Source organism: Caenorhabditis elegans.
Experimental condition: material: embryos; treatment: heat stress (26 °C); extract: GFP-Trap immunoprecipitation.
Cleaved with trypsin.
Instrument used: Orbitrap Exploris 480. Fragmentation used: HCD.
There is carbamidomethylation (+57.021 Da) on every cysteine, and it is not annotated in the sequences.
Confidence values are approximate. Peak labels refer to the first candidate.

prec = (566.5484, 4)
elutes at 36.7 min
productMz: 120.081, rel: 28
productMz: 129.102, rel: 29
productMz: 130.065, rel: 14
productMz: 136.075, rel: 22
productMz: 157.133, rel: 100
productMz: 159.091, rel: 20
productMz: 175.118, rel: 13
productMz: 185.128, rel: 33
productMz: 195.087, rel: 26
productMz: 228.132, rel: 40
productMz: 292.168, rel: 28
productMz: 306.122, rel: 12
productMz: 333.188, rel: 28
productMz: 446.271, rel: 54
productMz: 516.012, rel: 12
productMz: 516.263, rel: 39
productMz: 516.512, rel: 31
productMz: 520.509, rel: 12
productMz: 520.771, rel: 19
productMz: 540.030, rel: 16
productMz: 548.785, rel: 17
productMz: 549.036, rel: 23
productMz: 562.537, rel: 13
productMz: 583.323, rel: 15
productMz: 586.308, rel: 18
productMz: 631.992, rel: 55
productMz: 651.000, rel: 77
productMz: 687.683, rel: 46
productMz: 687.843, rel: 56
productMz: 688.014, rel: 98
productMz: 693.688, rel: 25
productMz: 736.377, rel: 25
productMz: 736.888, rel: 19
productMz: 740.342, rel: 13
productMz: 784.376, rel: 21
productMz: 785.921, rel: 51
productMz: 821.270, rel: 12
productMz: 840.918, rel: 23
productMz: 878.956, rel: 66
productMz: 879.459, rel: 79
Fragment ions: 175.12 y1, 333.19 y3, 446.27 y4, 583.32 y5, 292.17 y5++, 736.38 y12++, 785.92 y13++, 878.96 y14++, 586.31 y14+++, 631.99 y15+++, 651.00 y16+++, 693.69 y17+++, 548.79 y18++++, 185.13 b2, 784.38 b13++, 840.92 b14++, 157.13 a2, 195.09 GH internal, 136.08 imm. Y, 159.09 imm. W, 549.04 y18++++ M+1, 879.46 y14++ M+1
Peptide: ALQGHWVYRPEETLHLASR
Reliability: 0.99
Modifications: none | Theoretical neutral mass: 2262.1658 Da | Cleavages seen: 12 of 18 | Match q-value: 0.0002 | Protein match: Bromo domain-containing protein (pbrm-1, G5EEY5) | Residues: 1031-1049 | Neutral mass: 2262.164 Da